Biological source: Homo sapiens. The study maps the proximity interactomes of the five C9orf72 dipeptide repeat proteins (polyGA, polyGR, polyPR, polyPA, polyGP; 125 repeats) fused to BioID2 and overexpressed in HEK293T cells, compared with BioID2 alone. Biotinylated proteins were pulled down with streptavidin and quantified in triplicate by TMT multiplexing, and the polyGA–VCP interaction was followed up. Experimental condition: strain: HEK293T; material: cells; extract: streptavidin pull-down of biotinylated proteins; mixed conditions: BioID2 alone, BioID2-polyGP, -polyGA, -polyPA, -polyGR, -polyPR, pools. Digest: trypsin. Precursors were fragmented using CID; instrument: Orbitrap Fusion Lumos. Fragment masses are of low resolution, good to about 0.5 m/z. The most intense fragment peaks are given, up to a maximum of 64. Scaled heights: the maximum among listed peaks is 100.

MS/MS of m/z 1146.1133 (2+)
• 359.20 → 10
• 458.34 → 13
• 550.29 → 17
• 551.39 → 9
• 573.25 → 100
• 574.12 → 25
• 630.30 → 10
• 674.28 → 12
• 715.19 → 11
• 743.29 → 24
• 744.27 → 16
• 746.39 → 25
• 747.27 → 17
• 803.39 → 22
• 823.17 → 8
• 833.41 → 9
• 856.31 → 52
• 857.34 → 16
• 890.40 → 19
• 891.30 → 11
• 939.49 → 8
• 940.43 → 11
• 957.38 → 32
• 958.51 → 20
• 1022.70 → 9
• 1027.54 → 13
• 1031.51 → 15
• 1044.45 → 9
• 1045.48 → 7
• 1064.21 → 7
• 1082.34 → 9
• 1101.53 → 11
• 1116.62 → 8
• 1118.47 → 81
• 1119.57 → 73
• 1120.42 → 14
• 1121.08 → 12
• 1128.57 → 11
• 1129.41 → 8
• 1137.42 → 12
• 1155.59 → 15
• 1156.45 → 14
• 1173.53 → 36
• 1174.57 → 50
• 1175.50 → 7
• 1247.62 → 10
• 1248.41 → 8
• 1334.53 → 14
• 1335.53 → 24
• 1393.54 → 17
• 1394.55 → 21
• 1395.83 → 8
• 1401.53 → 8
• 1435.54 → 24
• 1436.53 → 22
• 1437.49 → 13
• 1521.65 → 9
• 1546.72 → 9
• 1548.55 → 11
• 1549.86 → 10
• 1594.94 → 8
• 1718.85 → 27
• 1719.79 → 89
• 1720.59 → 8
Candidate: [TMT6plex]-EVDGLLTSEPMGSPVSSK[TMT6plex] (99%)
Modified residues: a TMT 6/10/11-plex tag on the N-terminus and a TMT 6/10/11-plex tag on K18; Theoretical neutral mass: 2290.2132 Da; Mass error: -0.5 ppm; Backbone bonds with an ion: 12 of 17; From protein: Ataxin-2-like protein (ATXN2L, Q8WWM7); Protein positions: 582-599; Order taken from the database: V2-D3, P10-M11, P14-V15, S16-K18
Explained peaks:
• 359.20 → 10 (b1)
• 458.34 → 13 (n/a)
• 550.29 → 17 (y3)
• 551.39 → 9 (n/a)
• 573.25 → 100 (b3)
• 574.12 → 25 (b3 iso1)
• 630.30 → 10 (b4)
• 674.28 → 12 (n/a)
• 715.19 → 11 (n/a)
• 743.29 → 24 (b5)
• 744.27 → 16 (n/a)
• 746.39 → 25 (y5)
• 747.27 → 17 (n/a)
• 803.39 → 22 (n/a)
• 823.17 → 8 (n/a)
• 833.41 → 9 (y6)
• 856.31 → 52 (b6)
• 857.34 → 16 (b6 iso1)
• 890.40 → 19 (y7)
• 891.30 → 11 (y7 iso1)
• 939.49 → 8 (b7-H2O)
• 940.43 → 11 (b7-NH3)
• 957.38 → 32 (b7)
• 958.51 → 20 (b7 iso1)
• 1022.70 → 9 (n/a)
• 1027.54 → 13 (n/a)
• 1031.51 → 15 (n/a)
• 1044.45 → 9 (b8)
• 1045.48 → 7 (b8 iso1)
• 1064.21 → 7 (n/a)
• 1082.34 → 9 (n/a)
• 1101.53 → 11 (y9-NH3)
• 1116.62 → 8 (n/a)
• 1118.47 → 81 (y9)
• 1119.57 → 73 (y9 iso1)
• 1120.42 → 14 (n/a)
• 1121.08 → 12 (n/a)
• 1128.57 → 11 (n/a)
• 1129.41 → 8 (n/a)
• 1137.42 → 12 (n/a)
• 1155.59 → 15 (b9-H2O)
• 1156.45 → 14 (n/a)
• 1173.53 → 36 (b9)
• 1174.57 → 50 (n/a)
• 1175.50 → 7 (n/a)
• 1247.62 → 10 (y10)
• 1248.41 → 8 (n/a)
• 1334.53 → 14 (y11)
• 1335.53 → 24 (n/a)
• 1393.54 → 17 (n/a)
• 1394.55 → 21 (n/a)
• 1395.83 → 8 (n/a)
• 1401.53 → 8 (b11)
• 1435.54 → 24 (y12)
• 1436.53 → 22 (y12 iso1)
• 1437.49 → 13 (n/a)
• 1521.65 → 9 (n/a)
• 1546.72 → 9 (n/a)
• 1548.55 → 11 (n/a)
• 1549.86 → 10 (n/a)
• 1594.94 → 8 (n/a)
• 1718.85 → 27 (y15)
• 1719.79 → 89 (n/a)
• 1720.59 → 8 (n/a)